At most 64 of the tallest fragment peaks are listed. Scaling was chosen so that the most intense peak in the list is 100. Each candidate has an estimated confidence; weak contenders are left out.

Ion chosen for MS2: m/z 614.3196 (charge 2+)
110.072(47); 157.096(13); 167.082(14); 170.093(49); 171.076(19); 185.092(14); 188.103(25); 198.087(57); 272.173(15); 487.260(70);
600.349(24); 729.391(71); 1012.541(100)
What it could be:
- QSPSVELGASPR - 0.90
Theoretical neutral mass: 1226.6255 Da; Mass error: -0.7 ppm; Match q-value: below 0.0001; Neutral mass: 1226.625 Da
Marked peaks:
110.072(47) "n/a"; 157.096(13) "int SP-CO"; 167.082(14) "int SP-H2O"; 170.093(49) "n/a"; 171.076(19) "n/a"; 185.092(14) "int SP"; 188.103(25) "a2"; 198.087(57) "b2-H2O"; 272.173(15) "y2"; 487.260(70) "y5";
600.349(24) "y6"; 729.391(71) "y7"; 1012.541(100) "y10"

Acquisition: The sample was sourced from Microbacterium sp. Sample conditions: strain: HG3. For digestion, trypsin was used. The measurements were made on Q Exactive HF.